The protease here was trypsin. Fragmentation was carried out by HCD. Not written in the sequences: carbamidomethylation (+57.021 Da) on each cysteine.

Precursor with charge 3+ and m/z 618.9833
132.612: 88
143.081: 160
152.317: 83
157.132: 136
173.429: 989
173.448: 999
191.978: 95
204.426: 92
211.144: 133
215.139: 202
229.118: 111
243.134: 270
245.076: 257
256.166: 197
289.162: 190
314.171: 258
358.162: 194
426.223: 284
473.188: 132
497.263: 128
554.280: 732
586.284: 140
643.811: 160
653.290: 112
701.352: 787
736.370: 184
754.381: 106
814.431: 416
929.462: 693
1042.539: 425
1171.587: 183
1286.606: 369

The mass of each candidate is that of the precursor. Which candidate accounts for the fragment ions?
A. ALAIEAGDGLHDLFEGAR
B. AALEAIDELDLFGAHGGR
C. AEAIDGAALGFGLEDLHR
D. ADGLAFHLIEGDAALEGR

Answer: B (AALEAIDELDLFGAHGGR). Matched b and y fragment ions: 3 for A, 13 for B, 0 for C and 0 for D.

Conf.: confident
Identified fragments: 289.162: y3 | 426.223: y4 | 497.263: y5 | 554.280: y6 | 701.352: y7 | 814.431: y8 | 929.462: y9 | 1042.539: y10 | 1171.587: y11 | 1286.606: y12 | 643.811: y12(2+) | 143.081: b2 | 256.166: b3 | 215.139: int LE-CO | 229.118: int ID | 243.134: int LE | 245.076: int DE | 314.171: int ALE | 358.162: int IDE | 473.188: int DELD